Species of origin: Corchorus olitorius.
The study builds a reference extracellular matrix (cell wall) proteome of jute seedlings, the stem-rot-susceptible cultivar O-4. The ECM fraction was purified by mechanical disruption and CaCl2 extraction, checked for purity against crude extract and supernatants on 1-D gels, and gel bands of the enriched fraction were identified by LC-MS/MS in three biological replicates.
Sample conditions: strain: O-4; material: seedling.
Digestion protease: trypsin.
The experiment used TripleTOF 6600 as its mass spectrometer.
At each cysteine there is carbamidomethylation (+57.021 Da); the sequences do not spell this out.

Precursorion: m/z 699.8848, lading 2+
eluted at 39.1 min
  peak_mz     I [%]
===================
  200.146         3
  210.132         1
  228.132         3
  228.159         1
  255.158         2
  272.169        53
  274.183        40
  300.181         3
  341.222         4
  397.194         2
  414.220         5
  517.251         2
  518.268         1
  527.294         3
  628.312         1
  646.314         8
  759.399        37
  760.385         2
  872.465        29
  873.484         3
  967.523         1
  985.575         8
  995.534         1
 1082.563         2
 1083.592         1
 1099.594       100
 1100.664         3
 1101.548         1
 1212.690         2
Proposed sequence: WINLLIEQDVR
Estimated confidence: confident
Modified residues: none | Calculated monoisotopic mass: 1397.7667 Da | Mass error: -8.3 ppm | Share of listed intensity explained: 93% | Bond coverage: 7 of 10 | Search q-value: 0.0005 | Organism: Corchorus olitorius | Precursor neutral mass: 1397.755 Da | Residues the ladder does not order: E7-D9, V10-R11
Peaks accounted for: 1099.59 is y9, 272.17 is a2, 274.18 is y2, 759.40 is y6, 872.47 is y7, 985.58 is y8, 646.31 is y5, 414.22 is b3, 341.22 is internal INL, 300.18 is b2, 527.29 is b4, 228.13 is internal IN, 1212.69 is y10, 1082.56 is y9-NH3, 397.19 is b3-NH3, 628.31 is y5-H2O, 967.52 is y8-H2O